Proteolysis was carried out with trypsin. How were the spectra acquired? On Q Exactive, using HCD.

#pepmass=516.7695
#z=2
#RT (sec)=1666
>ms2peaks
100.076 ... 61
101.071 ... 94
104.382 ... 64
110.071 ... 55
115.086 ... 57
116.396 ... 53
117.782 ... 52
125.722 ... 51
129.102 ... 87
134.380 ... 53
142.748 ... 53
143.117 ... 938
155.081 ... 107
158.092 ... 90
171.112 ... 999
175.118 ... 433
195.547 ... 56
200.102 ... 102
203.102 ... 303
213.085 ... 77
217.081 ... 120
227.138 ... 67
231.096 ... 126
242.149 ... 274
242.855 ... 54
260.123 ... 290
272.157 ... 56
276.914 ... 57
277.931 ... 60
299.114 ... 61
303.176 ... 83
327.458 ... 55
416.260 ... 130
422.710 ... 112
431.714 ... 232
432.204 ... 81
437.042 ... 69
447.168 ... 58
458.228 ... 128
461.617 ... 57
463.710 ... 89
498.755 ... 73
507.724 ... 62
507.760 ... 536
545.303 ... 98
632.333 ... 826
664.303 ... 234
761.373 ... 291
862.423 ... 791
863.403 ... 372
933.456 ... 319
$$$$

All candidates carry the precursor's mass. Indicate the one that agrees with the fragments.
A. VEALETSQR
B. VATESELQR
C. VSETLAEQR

(B)
Count of matched b and y ions: 3 for A, 11 for B and 3 for C.

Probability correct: 99%
Fragment assignments: y1 175.118 | y2 303.176 | y3 416.260 | y4 545.303 | y5 632.333 | y6 761.373 | y7 862.423 | y7(2+) 431.714 | y8 933.456 | b2 171.112 | b3 272.157 | y1-17 158.092 | y7-18(2+) 422.710 | y8-18(2+) 458.228 | a2 143.117 | precursor-18(2+) 507.760 | int(TE-28) 203.102 | int(TE-18) 213.085 | int(ES) 217.081 | int(TE) 231.096 | int(LQ) 242.149 | int(TESE) 447.168 | immonium Q 101.071